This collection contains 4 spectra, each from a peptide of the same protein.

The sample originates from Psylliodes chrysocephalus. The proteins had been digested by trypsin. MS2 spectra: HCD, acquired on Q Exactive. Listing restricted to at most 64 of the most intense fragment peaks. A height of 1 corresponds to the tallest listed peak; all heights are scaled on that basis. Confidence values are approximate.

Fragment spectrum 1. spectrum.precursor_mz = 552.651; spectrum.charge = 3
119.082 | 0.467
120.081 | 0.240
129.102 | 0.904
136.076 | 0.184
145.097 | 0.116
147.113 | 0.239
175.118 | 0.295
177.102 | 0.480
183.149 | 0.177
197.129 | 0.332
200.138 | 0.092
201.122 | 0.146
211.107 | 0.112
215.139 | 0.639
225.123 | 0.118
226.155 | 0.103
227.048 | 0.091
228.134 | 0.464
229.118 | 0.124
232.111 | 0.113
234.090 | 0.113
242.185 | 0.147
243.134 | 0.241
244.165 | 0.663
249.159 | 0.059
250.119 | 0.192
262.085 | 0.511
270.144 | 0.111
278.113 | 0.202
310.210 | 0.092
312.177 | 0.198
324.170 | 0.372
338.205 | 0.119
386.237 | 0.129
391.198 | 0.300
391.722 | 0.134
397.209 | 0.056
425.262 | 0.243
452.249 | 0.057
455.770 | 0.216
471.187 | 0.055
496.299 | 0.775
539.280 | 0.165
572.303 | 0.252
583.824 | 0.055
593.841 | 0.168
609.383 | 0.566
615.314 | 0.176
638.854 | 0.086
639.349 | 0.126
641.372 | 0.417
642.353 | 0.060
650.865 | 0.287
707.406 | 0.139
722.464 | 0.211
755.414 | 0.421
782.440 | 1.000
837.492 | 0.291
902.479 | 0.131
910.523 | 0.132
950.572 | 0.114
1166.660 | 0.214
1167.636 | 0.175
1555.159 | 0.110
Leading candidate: ELINYLKPIGEAAPK
Certainty: 99%
Assigned peaks:
* 147.113 = y1
* 244.165 = y2
* 386.237 = y4
* 572.303 = y6
* 782.440 = y8
* 391.722 = y8^2
* 910.523 = y9
* 455.770 = y9^2
* 593.841 = y11^2
* 650.865 = y12^2
* 707.406 = y13^2
* 243.134 = b2
* 755.414 = b14^2
* 129.102 = y1-H2O
* 226.155 = y2-H2O
* 642.353 = y12-NH3^2
* 225.123 = b2-H2O
* 338.205 = b3-H2O
* 452.249 = b4-H2O
* 615.314 = b5-H2O
* 215.139 = a2
* 391.198 = internal-INY
* 397.209 = internal-PIGE
* 539.280 = internal-PIGEAA
* 136.076 = Imm-Y

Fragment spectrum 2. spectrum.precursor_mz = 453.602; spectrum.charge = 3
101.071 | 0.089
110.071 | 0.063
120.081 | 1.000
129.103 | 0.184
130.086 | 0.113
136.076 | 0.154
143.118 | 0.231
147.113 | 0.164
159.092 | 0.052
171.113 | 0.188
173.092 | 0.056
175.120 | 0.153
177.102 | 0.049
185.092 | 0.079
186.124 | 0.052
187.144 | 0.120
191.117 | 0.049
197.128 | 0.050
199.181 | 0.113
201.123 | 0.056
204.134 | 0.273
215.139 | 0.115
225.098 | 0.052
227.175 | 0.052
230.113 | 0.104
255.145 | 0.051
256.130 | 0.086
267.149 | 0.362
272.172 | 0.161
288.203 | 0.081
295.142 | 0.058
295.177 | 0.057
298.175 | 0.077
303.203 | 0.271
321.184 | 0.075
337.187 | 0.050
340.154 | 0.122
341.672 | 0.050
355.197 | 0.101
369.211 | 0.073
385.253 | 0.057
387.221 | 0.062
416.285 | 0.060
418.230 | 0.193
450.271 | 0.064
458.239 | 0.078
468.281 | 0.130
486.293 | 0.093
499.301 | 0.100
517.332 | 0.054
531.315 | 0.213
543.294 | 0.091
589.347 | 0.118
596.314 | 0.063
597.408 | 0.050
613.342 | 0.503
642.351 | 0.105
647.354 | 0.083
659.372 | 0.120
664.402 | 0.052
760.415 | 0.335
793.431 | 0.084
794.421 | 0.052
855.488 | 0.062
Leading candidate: VATTLLTQIDVGK
Certainty: 99%
Assigned peaks:
* 147.113 = y1
* 204.134 = y2
* 303.203 = y3
* 418.230 = y4
* 531.315 = y5
* 659.372 = y6
* 760.415 = y7
* 171.113 = b2
* 486.293 = b5
* 129.103 = y1-H2O
* 130.086 = y1-NH3
* 186.124 = y2-H2O
* 642.351 = y6-NH3
* 321.184 = y6-H2O^2
* 855.488 = y8-H2O
* 355.197 = b4-H2O
* 468.281 = b5-H2O
* 143.118 = a2
* 387.221 = internal-ATTL
* 101.071 = Imm-Q

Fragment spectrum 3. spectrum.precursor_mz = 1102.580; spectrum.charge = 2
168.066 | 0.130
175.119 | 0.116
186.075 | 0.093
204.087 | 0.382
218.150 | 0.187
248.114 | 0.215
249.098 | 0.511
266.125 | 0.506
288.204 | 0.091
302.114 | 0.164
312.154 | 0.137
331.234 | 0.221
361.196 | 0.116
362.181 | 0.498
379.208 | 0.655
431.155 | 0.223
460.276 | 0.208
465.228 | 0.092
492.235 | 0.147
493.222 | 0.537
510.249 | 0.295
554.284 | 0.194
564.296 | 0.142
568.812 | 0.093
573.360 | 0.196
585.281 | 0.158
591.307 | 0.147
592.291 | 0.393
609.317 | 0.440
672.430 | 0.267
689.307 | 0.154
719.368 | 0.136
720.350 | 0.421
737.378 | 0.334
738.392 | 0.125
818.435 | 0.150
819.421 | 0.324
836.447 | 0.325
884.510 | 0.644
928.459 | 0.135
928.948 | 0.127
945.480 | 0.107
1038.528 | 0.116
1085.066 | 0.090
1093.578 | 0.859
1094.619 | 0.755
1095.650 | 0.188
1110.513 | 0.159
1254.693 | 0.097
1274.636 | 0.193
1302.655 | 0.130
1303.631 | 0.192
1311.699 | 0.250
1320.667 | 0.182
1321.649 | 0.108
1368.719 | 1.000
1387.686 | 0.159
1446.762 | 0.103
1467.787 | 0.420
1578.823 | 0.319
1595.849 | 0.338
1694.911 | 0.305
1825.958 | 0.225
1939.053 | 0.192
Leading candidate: QHLMVQVGGC[+57.0215]PLPDVLELAK
Certainty: 99%
Assigned peaks:
* 218.150 = y2
* 331.234 = y3
* 460.276 = y4
* 573.360 = y5
* 672.430 = y6
* 884.510 = y8
* 1311.699 = y12
* 1368.719 = y13
* 1467.787 = y14
* 1595.849 = y15
* 1694.911 = y16
* 1825.958 = y17
* 1939.053 = y18
* 266.125 = b2
* 379.208 = b3
* 510.249 = b4
* 609.317 = b5
* 737.378 = b6
* 836.447 = b7
* 1110.513 = b10
* 1320.667 = b12
* 1578.823 = y15-NH3
* 248.114 = b2-H2O
* 249.098 = b2-NH3
* 361.196 = b3-H2O
* 362.181 = b3-NH3
* 492.235 = b4-H2O
* 493.222 = b4-NH3
* 591.307 = b5-H2O
* 592.291 = b5-NH3
* 719.368 = b6-H2O
* 720.350 = b6-NH3
* 818.435 = b7-H2O
* 819.421 = b7-NH3
* 1302.655 = b12-H2O
* 1303.631 = b12-NH3
* 928.459 = b17-H2O^2
* 928.948 = b17-NH3^2
* 1093.578 = p-H2O^2
* 312.154 = internal-PDV
* 554.284 = internal-PDVLE

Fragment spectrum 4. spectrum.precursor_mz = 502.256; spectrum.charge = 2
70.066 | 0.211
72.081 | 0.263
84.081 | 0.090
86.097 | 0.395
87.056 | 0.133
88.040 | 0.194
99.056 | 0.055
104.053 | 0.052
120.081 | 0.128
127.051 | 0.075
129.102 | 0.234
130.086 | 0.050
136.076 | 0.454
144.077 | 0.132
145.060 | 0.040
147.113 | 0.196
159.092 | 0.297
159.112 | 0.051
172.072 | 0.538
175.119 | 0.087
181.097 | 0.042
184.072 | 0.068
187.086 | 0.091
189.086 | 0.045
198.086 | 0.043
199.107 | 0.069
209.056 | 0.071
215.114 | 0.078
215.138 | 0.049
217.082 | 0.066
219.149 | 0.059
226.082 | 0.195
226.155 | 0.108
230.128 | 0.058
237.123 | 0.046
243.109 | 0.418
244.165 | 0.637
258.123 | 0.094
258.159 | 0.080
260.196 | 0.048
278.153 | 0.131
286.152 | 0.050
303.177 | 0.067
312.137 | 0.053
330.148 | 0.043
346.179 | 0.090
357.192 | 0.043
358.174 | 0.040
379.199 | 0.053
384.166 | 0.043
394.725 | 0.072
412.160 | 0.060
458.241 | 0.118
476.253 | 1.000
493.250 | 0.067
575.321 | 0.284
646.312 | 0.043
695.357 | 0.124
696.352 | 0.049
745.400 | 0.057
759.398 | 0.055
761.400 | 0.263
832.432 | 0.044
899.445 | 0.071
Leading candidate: NGAWVPTMK
Certainty: 99%
Assigned peaks:
* 147.113 = y1
* 278.153 = y2
* 379.199 = y3
* 476.253 = y4
* 575.321 = y5
* 761.400 = y6
* 832.432 = y7
* 172.072 = b2
* 243.109 = b3
* 129.102 = y1-H2O
* 130.086 = y1-NH3
* 458.241 = y4-H2O
* 226.082 = b3-NH3
* 412.160 = b4-NH3
* 87.056 = a1
* 144.077 = a2
* 215.114 = a3
* 493.250 = p-H2O^2
* 181.097 = internal-PT-H2O
* 199.107 = internal-PT
* 230.128 = internal-AW-CO
* 258.123 = internal-AW
* 258.159 = internal-WV-CO
* 286.152 = internal-WV
* 312.137 = internal-PTM-H2O
* 330.148 = internal-PTM
* 357.192 = internal-AWV
* 70.066 = Imm-P
* 72.081 = Imm-V
* 84.081 = Imm-K-NH3
* 104.053 = Imm-M
* 159.092 = Imm-W

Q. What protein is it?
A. N-acetylneuraminate lyase (PSYICH_LOCUS7811, A0A9P0CSU4).

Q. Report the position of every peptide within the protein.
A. QHLMVQVGGCPLPDVLELAK (76-95), ELINYLKPIGEAAPK (120-134), NGAWVPTMK (255-263), VATTLLTQIDVGK (264-276).

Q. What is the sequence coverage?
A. Residues covered: 57; residues in the protein: 302; coverage: 19%.